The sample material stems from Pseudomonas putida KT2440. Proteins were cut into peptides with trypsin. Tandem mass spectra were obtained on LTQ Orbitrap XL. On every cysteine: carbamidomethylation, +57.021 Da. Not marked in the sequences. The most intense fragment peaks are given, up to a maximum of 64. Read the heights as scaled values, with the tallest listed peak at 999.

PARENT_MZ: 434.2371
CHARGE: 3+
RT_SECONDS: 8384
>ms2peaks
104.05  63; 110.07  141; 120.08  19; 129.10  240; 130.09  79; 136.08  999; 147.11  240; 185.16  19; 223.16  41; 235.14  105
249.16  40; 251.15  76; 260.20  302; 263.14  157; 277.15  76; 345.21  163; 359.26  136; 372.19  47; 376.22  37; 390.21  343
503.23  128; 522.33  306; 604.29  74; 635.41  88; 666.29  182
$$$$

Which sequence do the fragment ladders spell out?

A precursor at m/z 434.2371 with charge 3+ means a neutral mass of 1299.689 Da.

y series, read from the C-terminus, beginning at water plus a proton (19.018):
y1 147.11: +128.09 = K
y2 260.20: +113.09 = L/I
y3 359.26: +99.06 = V
y4 522.33: +163.07 = Y
y5 635.41: +113.08 = L/I
The whole peptide (MH+) lies 665.29 above the last y ion, matching an open gap

b fragments, read from the N-terminus, starting with one proton (1.007):
b(n) 372.19: +371.18 = an open gap
b(n) 503.23: +131.04 = M
b(n) 666.29: +163.06 = Y

Reading, N- to C-terminus: [gap 371.18]MYLYVLK (unresolved stretches are given as masses). L = Leu or Ile.

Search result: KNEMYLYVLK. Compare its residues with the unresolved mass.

Gap 371.18 -> KNE (371.180)
Total: 1299.690 Da calculated, 1299.689 Da from the precursor.

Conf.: 99%
Peak labels: y1 at 147.11; y2 at 260.20; y3 at 359.26; y4 at 522.33; y5 at 635.41; b3 at 372.19; b4 at 503.23; b5 at 666.29; y1-H2O at 129.10; y1-NH3 at 130.09; internal YV-CO at 235.14; internal YL-CO at 249.16; internal YV at 263.14; internal YL at 277.15; internal LYV at 376.22; immonium M at 104.05; immonium Y at 136.08